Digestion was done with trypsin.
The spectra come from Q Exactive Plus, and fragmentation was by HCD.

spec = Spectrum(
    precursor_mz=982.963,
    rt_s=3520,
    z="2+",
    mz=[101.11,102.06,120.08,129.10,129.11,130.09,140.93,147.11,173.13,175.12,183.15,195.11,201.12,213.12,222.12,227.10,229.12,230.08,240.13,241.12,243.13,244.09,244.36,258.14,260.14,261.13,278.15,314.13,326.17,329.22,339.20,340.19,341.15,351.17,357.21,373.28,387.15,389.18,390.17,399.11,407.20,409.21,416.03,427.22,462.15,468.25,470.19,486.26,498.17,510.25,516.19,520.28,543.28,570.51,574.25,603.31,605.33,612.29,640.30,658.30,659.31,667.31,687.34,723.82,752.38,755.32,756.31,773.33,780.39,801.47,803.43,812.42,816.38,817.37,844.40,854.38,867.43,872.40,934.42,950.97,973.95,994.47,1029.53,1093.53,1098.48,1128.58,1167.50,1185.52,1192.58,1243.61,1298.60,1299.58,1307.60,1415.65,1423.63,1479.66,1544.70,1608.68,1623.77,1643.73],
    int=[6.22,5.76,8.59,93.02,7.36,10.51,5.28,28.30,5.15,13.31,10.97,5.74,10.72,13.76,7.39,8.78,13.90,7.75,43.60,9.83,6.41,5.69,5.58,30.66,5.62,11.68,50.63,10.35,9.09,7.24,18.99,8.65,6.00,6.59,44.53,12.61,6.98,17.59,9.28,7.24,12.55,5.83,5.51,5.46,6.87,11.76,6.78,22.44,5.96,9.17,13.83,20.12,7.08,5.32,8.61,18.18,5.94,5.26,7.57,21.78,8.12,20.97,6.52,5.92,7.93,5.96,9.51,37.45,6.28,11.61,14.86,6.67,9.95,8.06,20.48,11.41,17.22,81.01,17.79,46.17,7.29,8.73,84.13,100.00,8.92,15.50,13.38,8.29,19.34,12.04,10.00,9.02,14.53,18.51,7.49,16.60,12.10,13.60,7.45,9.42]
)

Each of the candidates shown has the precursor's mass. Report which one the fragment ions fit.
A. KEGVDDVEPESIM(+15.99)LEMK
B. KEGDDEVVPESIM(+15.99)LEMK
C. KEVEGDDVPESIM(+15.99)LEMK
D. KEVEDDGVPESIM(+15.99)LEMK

Candidate C: KEVEGDDVPESIM(+15.99)LEMK.

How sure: 0.99
Fragment ions:
* 101.11 = a1
* 102.06 = immonium E
* 129.10 = y1-H2O
* 130.09 = y1-NH3
* 147.11 = y1
* 201.12 = internal-SI
* 227.10 = internal-PE
* 229.12 = internal-EV
* 240.13 = b2-H2O
* 241.12 = b2-NH3
* 243.13 = internal-LE
* 258.14 = b2
* 260.14 = y2-H2O
* 261.13 = y2-NH3
* 278.15 = y2
* 314.13 = internal-PES
* 326.17 = internal-VPE
* 329.22 = a3
* 339.20 = b3-H2O
* 340.19 = b3-NH3
* 357.21 = b3
* 387.15 = internal-GDDV
* 389.18 = y3-H2O
* 390.17 = y3-NH3
* 407.20 = y3
* 427.22 = internal-PESI
* 468.25 = b4-H2O
* 486.26 = b4
* 520.28 = y4
* 543.28 = b5
* 574.25 = internal-PESIM(+15.99)
* 603.31 = y5-CH4SO
* 640.30 = b6-H2O
* 658.30 = b6
* 667.31 = y5
* 687.34 = internal-PESIM(+15.99)L
* 755.32 = b7-H2O
* 756.31 = b7-NH3
* 773.33 = b7
* 780.39 = y6
* 803.43 = y7-CH4SO
* 844.40 = b15++
* 854.38 = y15++
* 867.43 = y7
* 872.40 = b8
* 950.97 = precursor-CH4SO++
* 973.95 = precursor-H2O++
* 1029.53 = y9-CH4SO
* 1093.53 = y9
* 1098.48 = b10
* 1128.58 = y10-CH4SO
* 1167.50 = b11-H2O
* 1185.52 = b11
* 1192.58 = y10
* 1243.61 = y11-CH4SO
* 1298.60 = b12
* 1307.60 = y11
* 1479.66 = y13
* 1608.68 = y14
* 1623.77 = b15-CH4SO